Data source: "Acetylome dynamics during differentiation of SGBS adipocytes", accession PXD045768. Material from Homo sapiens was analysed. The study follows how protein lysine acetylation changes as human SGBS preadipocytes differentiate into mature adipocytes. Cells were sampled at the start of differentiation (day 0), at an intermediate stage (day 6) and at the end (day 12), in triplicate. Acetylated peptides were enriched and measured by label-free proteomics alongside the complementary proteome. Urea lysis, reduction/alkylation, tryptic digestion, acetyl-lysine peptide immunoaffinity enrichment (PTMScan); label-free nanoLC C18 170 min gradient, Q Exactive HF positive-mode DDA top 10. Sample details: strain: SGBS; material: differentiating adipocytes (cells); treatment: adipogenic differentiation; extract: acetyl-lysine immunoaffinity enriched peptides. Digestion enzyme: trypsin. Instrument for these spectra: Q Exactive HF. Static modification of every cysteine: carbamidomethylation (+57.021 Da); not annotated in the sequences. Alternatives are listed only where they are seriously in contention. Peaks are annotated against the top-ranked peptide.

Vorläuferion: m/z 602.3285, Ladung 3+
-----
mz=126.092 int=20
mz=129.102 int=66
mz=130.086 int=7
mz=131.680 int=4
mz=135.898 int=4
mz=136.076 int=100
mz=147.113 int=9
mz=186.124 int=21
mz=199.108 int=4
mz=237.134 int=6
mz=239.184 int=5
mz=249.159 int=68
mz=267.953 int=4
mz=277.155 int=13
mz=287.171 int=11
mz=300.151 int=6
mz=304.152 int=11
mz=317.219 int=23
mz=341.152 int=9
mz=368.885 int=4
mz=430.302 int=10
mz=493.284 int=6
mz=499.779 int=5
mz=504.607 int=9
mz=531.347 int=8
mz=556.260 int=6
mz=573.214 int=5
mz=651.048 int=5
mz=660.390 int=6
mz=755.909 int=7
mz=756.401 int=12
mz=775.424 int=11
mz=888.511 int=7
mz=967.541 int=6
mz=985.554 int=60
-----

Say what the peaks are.
y1 +K (147.11), y2 +K[+42.0106] (317.22), y3 +L (430.30), y4 +T (531.35), y5 +E (660.39), y6 +D (775.42), y7 +L (888.51), y8 +P (985.55), y8++ (493.28), b2 +YL (277.16), y1-H2O (129.10), y1-NH3 (130.09), y8-H2O (967.54), y13-H2O++ (755.91), y13-NH3++ (756.40), a2 (249.16), int GK (186.12), int TGK (287.17), int PLDET (556.26), immonium K(ac)-NH3 (126.09), immonium Y (136.08)

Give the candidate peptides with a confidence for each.
YLQETGKPLDETLK[+42.0106]K 0.99

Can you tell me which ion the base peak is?
Assignment for m/z 136.076: immonium Y, i.e. the immonium ion of tyrosine.